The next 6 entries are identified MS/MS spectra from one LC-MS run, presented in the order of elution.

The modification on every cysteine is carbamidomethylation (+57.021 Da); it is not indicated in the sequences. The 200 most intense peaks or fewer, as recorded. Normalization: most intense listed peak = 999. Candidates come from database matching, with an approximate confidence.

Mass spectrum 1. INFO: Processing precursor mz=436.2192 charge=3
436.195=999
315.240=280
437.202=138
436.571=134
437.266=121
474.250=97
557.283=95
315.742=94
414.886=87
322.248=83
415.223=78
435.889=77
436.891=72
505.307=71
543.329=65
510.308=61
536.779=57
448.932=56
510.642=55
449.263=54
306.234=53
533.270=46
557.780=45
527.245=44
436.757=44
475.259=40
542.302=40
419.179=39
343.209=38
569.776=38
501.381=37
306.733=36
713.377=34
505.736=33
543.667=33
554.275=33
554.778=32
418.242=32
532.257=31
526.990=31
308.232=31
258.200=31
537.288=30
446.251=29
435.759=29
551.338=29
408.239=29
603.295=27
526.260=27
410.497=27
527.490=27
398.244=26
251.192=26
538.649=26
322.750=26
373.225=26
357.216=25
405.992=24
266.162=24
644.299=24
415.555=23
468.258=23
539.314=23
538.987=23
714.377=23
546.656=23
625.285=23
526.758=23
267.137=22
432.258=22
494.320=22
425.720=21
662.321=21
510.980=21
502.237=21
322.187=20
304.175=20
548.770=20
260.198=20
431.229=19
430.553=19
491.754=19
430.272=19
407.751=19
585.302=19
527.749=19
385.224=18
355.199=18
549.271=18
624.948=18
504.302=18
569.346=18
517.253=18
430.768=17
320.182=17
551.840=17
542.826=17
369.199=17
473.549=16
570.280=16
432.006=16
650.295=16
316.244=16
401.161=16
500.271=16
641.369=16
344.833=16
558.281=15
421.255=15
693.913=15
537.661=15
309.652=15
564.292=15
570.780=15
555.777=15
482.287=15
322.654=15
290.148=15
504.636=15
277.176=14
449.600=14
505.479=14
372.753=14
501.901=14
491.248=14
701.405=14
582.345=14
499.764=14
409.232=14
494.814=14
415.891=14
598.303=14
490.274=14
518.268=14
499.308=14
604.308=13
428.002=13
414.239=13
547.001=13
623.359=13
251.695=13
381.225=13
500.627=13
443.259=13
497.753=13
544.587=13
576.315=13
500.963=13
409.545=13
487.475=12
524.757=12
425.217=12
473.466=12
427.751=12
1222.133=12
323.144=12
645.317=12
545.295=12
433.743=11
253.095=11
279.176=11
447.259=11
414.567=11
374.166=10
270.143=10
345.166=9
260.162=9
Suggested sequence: VREM(+15.99)IEDKDR
Estimated confidence: probable
PTMs: oxidation on M4
Bond coverage: 6 of 9
Neutral mass: 1305.636 Da
Stretches of unproven order: V1-E3, D9-R10
Ions assigned: 290.148 (y2), 418.242 (y3), 533.270 (y4), 267.137 (y4^2), 662.321 (y5), 385.224 (b3), 532.257 (b4), 644.299 (y5-H2O), 322.654 (y5-H2O^2), 323.144 (y5-NH3^2), 468.258 (b4-CH4SO), 414.886 (parent-CH4SO^3), 430.553 (parent-NH3^3), 415.223 (parent-CH4SO^3 13C), 415.555 (parent-CH4SO^3 13C2), 415.891 (parent-CH4SO^3 13C3)

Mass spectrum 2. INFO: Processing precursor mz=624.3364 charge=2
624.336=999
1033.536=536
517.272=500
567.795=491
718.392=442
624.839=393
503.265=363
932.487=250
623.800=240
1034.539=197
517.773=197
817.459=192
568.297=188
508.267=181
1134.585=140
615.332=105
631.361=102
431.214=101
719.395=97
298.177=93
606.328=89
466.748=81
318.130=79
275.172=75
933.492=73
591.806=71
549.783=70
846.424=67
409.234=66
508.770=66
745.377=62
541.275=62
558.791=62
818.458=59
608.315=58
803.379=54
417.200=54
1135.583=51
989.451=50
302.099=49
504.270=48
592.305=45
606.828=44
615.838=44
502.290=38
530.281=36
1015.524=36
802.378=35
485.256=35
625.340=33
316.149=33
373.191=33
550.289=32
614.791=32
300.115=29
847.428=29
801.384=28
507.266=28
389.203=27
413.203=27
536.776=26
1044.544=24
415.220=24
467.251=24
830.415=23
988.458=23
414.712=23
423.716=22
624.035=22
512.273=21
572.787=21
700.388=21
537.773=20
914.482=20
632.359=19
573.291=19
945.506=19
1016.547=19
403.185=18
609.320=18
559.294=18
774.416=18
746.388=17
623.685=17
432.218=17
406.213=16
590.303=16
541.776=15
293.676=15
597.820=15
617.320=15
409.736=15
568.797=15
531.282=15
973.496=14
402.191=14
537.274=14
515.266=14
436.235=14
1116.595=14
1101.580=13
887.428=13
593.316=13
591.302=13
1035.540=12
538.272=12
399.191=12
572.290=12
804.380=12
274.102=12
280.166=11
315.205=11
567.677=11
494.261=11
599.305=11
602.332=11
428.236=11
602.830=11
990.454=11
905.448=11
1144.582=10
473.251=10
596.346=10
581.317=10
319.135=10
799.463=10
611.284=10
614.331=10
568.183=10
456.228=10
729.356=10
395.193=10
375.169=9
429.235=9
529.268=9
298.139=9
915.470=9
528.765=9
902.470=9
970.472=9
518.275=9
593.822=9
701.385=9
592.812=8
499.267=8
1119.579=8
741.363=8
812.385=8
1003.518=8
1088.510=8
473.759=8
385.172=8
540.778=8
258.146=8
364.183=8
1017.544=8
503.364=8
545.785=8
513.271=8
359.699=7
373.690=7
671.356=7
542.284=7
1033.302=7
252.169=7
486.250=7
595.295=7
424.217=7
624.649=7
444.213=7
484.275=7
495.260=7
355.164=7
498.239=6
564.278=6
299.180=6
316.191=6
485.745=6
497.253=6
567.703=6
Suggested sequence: ITTDVSKPMAGK
Estimated confidence: confident
PTMs: none
Bond coverage: 10 of 11
Neutral mass: 1246.658 Da
Stretches of unproven order: G11-K12
Ions assigned: 275.172 (y3), 406.213 (y4), 503.265 (y5), 631.361 (y6), 718.392 (y7), 359.699 (y7^2), 817.459 (y8), 409.234 (y8^2), 932.487 (y9), 466.748 (y9^2), 1033.536 (y10), 517.272 (y10^2), 1134.585 (y11), 567.795 (y11^2), 431.214 (b4), 530.281 (b5), 617.320 (b6), 973.496 (b9), 1044.544 (b10), 258.146 (y3-NH3), 614.331 (y6-NH3), 700.388 (y7-H2O), 914.482 (y9-H2O), 915.470 (y9-NH3), 1015.524 (y10-H2O), 508.267 (y10-H2O^2), 558.791 (y11-H2O^2), 298.177 (b3-H2O), 413.203 (b4-H2O), 512.273 (b5-H2O), 599.305 (b6-H2O), 502.290 (a5), 945.506 (a9), 1016.547 (a10), 615.332 (parent-H2O^2), 624.336 (parent^2), 298.139 (int. TDV-H2O), 315.205 (int. VSK), 316.149 (int. TDV), 318.130 (int. TTD), 403.185 (int. TDVS), 417.200 (int. TTDV), 428.236 (int. KPMA), 299.180 (b3-H2O 13C), 319.135 (int. TTD 13C), 409.736 (y8^2 13C), 432.218 (b4 13C), 467.251 (y9^2 13C), 504.270 (y5 13C), 508.770 (y10-H2O^2 13C), 513.271 (b5-H2O 13C), 517.773 (y10^2 13C), 518.275 (y10^2 13C2), 531.282 (b5 13C), 559.294 (y11-H2O^2 13C), 568.297 (y11^2 13C), 568.797 (y11^2 13C2), 615.838 (parent-H2O^2 13C), 624.839 (parent^2 13C), 625.340 (parent^2 13C2), 632.359 (y6 13C), 719.395 (y7 13C), 818.458 (y8 13C), 933.492 (y9 13C), 1017.544 (a10 13C), 1034.539 (y10 13C), 1035.540 (y10 13C2), 1135.583 (y11 13C)

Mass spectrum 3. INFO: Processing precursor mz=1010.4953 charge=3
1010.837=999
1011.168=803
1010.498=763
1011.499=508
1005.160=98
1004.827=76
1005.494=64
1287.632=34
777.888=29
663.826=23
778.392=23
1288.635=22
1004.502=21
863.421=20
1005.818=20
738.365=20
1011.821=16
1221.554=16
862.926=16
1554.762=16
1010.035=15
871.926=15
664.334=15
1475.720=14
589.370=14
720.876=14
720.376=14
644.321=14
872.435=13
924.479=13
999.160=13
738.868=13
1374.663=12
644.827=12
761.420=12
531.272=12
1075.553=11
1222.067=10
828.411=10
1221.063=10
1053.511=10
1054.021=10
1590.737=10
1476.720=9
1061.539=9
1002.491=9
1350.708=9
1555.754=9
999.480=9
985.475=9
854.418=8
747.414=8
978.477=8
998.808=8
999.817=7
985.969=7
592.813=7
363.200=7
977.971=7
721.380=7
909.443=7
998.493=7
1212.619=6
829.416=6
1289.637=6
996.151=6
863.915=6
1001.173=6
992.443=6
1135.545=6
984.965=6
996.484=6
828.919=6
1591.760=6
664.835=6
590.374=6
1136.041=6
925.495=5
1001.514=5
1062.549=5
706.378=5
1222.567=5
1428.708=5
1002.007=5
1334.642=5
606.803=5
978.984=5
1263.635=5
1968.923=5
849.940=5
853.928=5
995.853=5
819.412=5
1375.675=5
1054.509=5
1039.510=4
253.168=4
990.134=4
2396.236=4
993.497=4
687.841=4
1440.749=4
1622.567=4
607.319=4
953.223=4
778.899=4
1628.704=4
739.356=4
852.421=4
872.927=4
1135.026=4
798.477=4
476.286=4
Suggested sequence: LREAGLSAYNHNLDTSPEHYGDIISTR
Estimated confidence: confident
PTMs: none
Bond coverage: 13 of 26
Neutral mass: 3028.464 Da
Stretches of unproven order: L1-N10, P17-E18, G21-D22, S25-R27
Ions assigned: 363.200 (y3), 476.286 (y4), 589.370 (y5), 761.420 (y7), 924.479 (y8), 1061.539 (y9), 531.272 (y9^2), 1287.632 (y11), 644.321 (y11^2), 1374.663 (y12), 687.841 (y12^2), 1475.720 (y13), 738.365 (y13^2), 1590.737 (y14), 852.421 (y15^2), 909.443 (y16^2), 977.971 (y17^2), 1075.553 (b10), 1212.619 (b11), 606.803 (b11^2), 663.826 (b12^2), 720.376 (b13^2), 1554.762 (b14), 777.888 (b14^2), 828.411 (b15^2), 871.926 (b16^2), 1968.923 (b18), 984.965 (b18^2), 1053.511 (b19^2), 1135.026 (b20^2), 1221.063 (b22^2), 253.168 (b2-NH3), 819.412 (b15-H2O^2), 862.926 (b16-H2O^2), 863.421 (b16-NH3^2), 1004.502 (parent-H2O^3), 1004.827 (parent-NH3^3), 1010.498 (parent^3), 590.374 (y5 13C), 644.827 (y11^2 13C), 720.876 (b13^2 13C), 721.380 (b13^2 13C2), 738.868 (y13^2 13C), 778.392 (b14^2 13C), 778.899 (b14^2 13C2), 828.919 (b15^2 13C), 829.416 (b15^2 13C2), 863.915 (b16-NH3^2 13C), 872.435 (b16^2 13C), 978.477 (y17^2 13C), 978.984 (y17^2 13C2), 985.475 (b18^2 13C), 985.969 (b18^2 13C2), 1005.160 (parent-NH3^3 13C), 1005.494 (parent-NH3^3 13C2), 1010.837 (parent^3 13C), 1011.168 (parent^3 13C2), 1011.499 (parent^3 13C3), 1054.021 (b19^2 13C), 1062.549 (y9 13C), 1288.635 (y11 13C), 1289.637 (y11 13C2), 1375.675 (y12 13C), 1476.720 (y13 13C), 1555.754 (b14 13C)

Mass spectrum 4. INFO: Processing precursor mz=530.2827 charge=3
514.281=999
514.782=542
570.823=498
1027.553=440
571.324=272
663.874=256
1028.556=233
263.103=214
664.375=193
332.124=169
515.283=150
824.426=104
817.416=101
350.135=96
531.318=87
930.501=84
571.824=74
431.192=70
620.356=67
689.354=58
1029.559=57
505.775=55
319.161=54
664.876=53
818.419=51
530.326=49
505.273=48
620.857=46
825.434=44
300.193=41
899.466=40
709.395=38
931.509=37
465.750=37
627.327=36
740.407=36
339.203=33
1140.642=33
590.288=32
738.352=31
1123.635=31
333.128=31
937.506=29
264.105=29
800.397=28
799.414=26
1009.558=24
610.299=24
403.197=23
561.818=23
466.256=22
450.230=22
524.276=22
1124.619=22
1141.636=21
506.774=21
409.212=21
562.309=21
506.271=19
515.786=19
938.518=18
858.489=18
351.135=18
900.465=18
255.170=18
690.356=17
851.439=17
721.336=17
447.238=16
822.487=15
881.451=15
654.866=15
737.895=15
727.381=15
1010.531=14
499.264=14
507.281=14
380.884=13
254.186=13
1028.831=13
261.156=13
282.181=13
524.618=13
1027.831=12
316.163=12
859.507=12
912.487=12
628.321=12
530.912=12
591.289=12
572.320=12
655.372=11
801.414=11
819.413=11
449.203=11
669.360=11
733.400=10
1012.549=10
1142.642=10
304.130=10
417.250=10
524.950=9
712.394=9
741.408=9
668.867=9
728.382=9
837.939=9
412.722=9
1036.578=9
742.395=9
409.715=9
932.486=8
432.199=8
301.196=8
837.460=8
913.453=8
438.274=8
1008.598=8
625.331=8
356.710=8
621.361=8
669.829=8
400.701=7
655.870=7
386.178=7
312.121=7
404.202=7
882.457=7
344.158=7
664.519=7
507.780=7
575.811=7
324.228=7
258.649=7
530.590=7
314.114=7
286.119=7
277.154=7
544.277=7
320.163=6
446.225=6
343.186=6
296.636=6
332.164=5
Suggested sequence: DFSVLPLQVRDDGK
Estimated confidence: confident
PTMs: none
Bond coverage: 9 of 13
Neutral mass: 1587.826 Da
Stretches of unproven order: D1-F2, R10-D11, D12-K14
Ions assigned: 319.161 (y3), 590.288 (y5), 689.354 (y6), 817.416 (y7), 409.212 (y7^2), 930.501 (y8), 465.750 (y8^2), 1027.553 (y9), 514.281 (y9^2), 1140.642 (y10), 570.823 (y10^2), 620.356 (y11^2), 663.874 (y12^2), 263.103 (b2), 350.135 (b3), 449.203 (b4), 799.414 (y7-H2O), 800.397 (y7-NH3), 400.701 (y7-NH3^2), 912.487 (y8-H2O), 1010.531 (y9-NH3), 505.273 (y9-H2O^2), 561.818 (y10-H2O^2), 562.309 (y10-NH3^2), 654.866 (y12-H2O^2), 332.124 (b3-H2O), 431.192 (b4-H2O), 544.277 (b5-H2O), 627.327 (b11-NH3^2), 524.276 (parent-H2O^3), 282.181 (int. SVL-H2O), 300.193 (int. SVL), 324.228 (int. LPL), 339.203 (int. PLQ), 438.274 (int. PLQV), 709.395 (int. PLQVRD), 264.105 (b2 13C), 301.196 (int. SVL 13C), 320.163 (y3 13C), 333.128 (b3-H2O 13C), 351.135 (b3 13C), 409.715 (y7^2 13C), 432.199 (b4-H2O 13C), 466.256 (y8^2 13C), 505.775 (y9-H2O^2 13C), 506.271 (y9-H2O^2 13C2), 506.774 (y9-H2O^2 13C3), 514.782 (y9^2 13C), 515.283 (y9^2 13C2), 515.786 (y9^2 13C3), 571.324 (y10^2 13C), 571.824 (y10^2 13C2), 591.289 (y5 13C), 620.857 (y11^2 13C), 621.361 (y11^2 13C2), 655.372 (y12-H2O^2 13C), 655.870 (y12-H2O^2 13C2), 664.375 (y12^2 13C), 664.876 (y12^2 13C2), 690.356 (y6 13C), 818.419 (y7 13C), 931.509 (y8 13C), 1028.556 (y9 13C), 1029.559 (y9 13C2), 1141.636 (y10 13C), 1142.642 (y10 13C2)
Probable second peptide in the scan: QRVDQLLQYWGGK/3 at m/z 530.95, with 261.156 (y3), 447.238 (y4), 499.264 (b4), 610.299 (y5), 738.352 (y6), 740.407 (b6), 851.439 (y7)

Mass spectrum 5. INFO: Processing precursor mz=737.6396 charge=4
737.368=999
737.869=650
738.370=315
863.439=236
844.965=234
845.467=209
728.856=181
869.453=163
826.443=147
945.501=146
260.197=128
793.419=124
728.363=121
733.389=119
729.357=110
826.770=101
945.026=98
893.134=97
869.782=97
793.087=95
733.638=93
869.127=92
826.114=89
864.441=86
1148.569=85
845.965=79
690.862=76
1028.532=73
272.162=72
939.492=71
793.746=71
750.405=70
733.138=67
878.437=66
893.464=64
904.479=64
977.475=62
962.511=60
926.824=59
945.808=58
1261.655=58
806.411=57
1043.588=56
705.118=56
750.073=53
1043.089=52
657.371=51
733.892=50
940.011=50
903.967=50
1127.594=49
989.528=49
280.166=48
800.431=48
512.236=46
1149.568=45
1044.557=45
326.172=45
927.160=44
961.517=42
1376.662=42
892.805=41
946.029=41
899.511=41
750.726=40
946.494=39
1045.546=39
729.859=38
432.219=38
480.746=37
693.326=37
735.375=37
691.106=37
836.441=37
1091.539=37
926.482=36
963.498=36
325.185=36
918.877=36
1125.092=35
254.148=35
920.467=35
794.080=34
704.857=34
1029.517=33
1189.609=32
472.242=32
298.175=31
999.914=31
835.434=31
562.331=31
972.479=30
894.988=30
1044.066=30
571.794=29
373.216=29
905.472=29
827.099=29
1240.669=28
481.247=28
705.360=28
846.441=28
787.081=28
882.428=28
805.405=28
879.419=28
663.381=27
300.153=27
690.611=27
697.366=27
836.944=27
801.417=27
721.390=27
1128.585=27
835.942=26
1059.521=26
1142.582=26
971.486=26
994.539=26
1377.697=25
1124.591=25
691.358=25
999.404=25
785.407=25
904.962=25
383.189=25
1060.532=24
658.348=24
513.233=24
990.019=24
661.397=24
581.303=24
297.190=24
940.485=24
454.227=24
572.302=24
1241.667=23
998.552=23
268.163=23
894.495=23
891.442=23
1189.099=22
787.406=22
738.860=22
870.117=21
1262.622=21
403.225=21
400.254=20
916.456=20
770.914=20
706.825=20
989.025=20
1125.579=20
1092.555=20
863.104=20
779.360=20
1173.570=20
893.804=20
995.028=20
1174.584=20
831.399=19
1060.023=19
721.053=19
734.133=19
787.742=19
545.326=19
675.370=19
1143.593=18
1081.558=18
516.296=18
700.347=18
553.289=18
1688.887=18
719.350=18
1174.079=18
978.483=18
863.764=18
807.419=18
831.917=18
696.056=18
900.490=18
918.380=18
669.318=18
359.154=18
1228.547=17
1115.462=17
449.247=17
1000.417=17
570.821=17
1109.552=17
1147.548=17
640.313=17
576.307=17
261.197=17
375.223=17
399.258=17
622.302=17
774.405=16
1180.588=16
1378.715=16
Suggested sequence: LGTAEVESALVAHETVAEAAVVGRPDDLK
Estimated confidence: confident
PTMs: none
Bond coverage: 20 of 28
Neutral mass: 2946.529 Da
Stretches of unproven order: T15-E18, G23-D26, L28-K29
Ions assigned: 260.197 (y2), 375.223 (y3), 800.431 (y7), 899.511 (y8), 998.552 (y9), 570.821 (y11^2), 770.914 (y15^2), 835.434 (y16^2), 903.967 (y17^2), 939.492 (y18^2), 989.025 (y19^2), 1045.546 (y20^2), 697.366 (y20^3), 721.053 (y21^3), 1124.591 (y22^2), 750.073 (y22^3), 793.087 (y23^3), 826.114 (y24^3), 869.127 (y25^3), 892.805 (y26^3), 926.482 (y27^3), 945.501 (y28^3), 272.162 (b3), 472.242 (b5), 700.347 (b7), 971.486 (b10), 254.148 (b3-H2O), 325.185 (b4-H2O), 454.227 (b5-H2O), 733.138 (parent-H2O^4), 733.389 (parent-NH3^4), 721.390 (y21^3 13C), 733.638 (parent-NH3^4 13C), 733.892 (parent-NH3^4 13C2), 750.405 (y22^3 13C), 793.419 (y23^3 13C), 826.443 (y24^3 13C), 835.942 (y16^2 13C), 836.441 (y16^2 13C2), 836.944 (y16^2 13C3), 893.134 (y26^3 13C), 893.464 (y26^3 13C2), 893.804 (y26^3 13C3), 926.824 (y27^3 13C), 927.160 (y27^3 13C2), 1125.092 (y22^2 13C)
Probable second peptide in the scan: AVAVHQEQPVTVPLTHLVGWQGNLTPR/4 at m/z 737.65, with 657.371 (y6), 863.439 (b8), 1028.532 (y9), 1127.594 (y10)

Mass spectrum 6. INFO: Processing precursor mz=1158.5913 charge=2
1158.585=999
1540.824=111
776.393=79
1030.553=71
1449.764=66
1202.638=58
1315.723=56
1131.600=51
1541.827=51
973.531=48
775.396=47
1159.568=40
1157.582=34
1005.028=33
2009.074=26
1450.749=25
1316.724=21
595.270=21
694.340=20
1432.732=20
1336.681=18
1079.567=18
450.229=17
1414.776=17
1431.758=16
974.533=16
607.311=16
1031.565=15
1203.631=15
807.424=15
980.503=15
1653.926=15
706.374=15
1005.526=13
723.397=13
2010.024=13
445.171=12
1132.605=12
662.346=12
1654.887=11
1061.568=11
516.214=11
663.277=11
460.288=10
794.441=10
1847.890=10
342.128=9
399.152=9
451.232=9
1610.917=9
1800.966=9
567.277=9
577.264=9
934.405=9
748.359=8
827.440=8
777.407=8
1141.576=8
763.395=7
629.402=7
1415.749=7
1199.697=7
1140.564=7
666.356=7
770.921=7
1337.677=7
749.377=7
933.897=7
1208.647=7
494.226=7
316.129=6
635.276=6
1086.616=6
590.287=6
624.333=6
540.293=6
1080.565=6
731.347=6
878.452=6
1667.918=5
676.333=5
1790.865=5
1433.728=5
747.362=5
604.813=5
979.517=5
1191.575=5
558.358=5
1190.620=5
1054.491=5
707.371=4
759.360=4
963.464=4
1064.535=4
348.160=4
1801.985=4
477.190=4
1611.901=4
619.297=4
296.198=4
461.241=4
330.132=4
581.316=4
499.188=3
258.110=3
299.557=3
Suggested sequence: WEEAFLPDELETQVAALQVK
Estimated confidence: probable
PTMs: none
Bond coverage: 9 of 19
Neutral mass: 2315.168 Da
Stretches of unproven order: W1-E2, P7-E9, E11-V14, A16-K20
Ions assigned: 558.358 (y5), 629.402 (y6), 1086.616 (y10), 1199.697 (y11), 1540.824 (y14), 770.921 (y14^2), 1653.926 (y15), 1800.966 (y16), 316.129 (b2), 445.171 (b3), 516.214 (b4), 663.277 (b5), 1158.585 (parent^2), 1541.827 (y14 13C), 1801.985 (y16 13C)

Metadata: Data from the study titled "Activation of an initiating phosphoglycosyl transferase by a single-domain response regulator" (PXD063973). Organism(s): Myxococcus xanthus DK 1622. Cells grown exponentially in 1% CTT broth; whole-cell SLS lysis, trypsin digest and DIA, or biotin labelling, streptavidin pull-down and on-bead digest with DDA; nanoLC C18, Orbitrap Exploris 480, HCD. Conditions of this sample: strain: DK1622 background; material: cells. Proteolytic enzyme: trypsin. Mass spectrometer Orbitrap Exploris 480, fragmentation HCD.